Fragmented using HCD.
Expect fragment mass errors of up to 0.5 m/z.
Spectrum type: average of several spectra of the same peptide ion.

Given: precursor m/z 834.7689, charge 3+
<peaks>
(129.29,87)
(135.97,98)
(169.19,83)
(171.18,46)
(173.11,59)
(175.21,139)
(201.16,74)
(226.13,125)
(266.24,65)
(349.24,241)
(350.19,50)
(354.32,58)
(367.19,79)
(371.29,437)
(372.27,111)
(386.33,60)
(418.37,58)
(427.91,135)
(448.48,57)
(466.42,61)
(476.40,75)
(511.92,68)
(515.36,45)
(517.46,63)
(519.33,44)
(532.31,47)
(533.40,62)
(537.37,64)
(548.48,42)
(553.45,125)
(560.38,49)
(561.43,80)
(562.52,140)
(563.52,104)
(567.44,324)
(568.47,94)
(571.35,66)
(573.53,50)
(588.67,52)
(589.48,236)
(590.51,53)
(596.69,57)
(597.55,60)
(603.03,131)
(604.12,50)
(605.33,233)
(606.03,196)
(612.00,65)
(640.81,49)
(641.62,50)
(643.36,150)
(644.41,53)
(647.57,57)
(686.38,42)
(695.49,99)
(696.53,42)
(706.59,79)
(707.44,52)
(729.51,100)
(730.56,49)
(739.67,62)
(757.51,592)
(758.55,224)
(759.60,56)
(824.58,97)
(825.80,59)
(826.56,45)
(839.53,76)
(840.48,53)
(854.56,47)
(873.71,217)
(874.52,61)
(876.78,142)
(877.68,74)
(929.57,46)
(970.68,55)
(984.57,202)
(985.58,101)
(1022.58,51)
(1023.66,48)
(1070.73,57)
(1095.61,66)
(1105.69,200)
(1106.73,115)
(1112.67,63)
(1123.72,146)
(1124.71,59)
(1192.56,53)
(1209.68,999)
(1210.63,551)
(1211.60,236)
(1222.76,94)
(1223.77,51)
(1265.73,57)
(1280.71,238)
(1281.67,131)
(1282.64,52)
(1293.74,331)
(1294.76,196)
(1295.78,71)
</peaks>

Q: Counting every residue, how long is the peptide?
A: Residues: 24.

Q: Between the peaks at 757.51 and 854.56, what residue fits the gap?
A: The difference is 97.05, which corresponds to proline (P), residue mass 97.05.

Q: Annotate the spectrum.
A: 175.21 -> y1, 371.29 -> y3, 567.44 -> y5, 695.49 -> y6, 824.58 -> y7, 984.57 -> y8, 1112.67 -> y9, 1209.68 -> y10, 605.33 -> y10^2, 1280.71 -> y11, 873.71 -> y16^2, 589.48 -> b6, 686.38 -> b7, 757.51 -> b8, 854.56 -> b9, 427.91 -> b9^2, 1022.58 -> b11, 1123.72 -> b12, 562.52 -> b12^2, 1222.76 -> b13, 612.00 -> b13^2, 1293.74 -> b14, 647.57 -> b14^2, 354.32 -> y3-NH3, 1095.61 -> y9-NH3, 571.35 -> b6-H2O, 1105.69 -> b12-H2O, 553.45 -> b12-H2O^2, 603.03 -> b13-H2O^2, 561.43 -> a6, 729.51 -> a8, 372.27 -> y3 13C, 568.47 -> y5 13C, 590.51 -> b6 13C, 696.53 -> y6 13C, 758.55 -> b8 13C, 985.58 -> y8 13C, 1106.73 -> b12-H2O 13C, 1124.71 -> b12 13C, 1210.63 -> y10 13C, 1223.77 -> b13 13C, 1281.67 -> y11 13C, 1294.76 -> b14 13C

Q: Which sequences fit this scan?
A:
- HSGPPLPAPPATVAPQC(+57.02)EQPVPVR (very strong)

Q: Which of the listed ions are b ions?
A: b6, b7, b8, b9, b11, b12, b13 and b14.

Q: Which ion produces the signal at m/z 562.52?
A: Identity of m/z 562.52: b12^2 - the first 12 residues (HSGPPLPAPPAT), charge 2+.